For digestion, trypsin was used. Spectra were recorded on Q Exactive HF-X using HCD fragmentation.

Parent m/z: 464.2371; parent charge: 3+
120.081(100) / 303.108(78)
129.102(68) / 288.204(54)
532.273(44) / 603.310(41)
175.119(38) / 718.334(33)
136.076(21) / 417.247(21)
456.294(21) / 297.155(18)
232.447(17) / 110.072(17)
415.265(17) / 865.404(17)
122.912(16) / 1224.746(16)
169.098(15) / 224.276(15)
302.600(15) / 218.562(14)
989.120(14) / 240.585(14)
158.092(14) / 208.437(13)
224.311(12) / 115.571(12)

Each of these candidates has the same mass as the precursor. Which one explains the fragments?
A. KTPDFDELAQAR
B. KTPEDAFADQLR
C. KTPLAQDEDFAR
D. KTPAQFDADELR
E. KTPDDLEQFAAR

It's D: KTPAQFDADELR. Matched b and y ions: 1 for A, 2 for B, 1 for C, 7 for D and 1 for E.

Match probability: 99%
Fragment assignments:
120.081  immonium F
158.092  y1-NH3
169.098  internal PA
175.119  y1
288.204  y2
297.155  internal PAQ
417.247  y3
532.273  y4
603.310  y5
718.334  y6
865.404  y7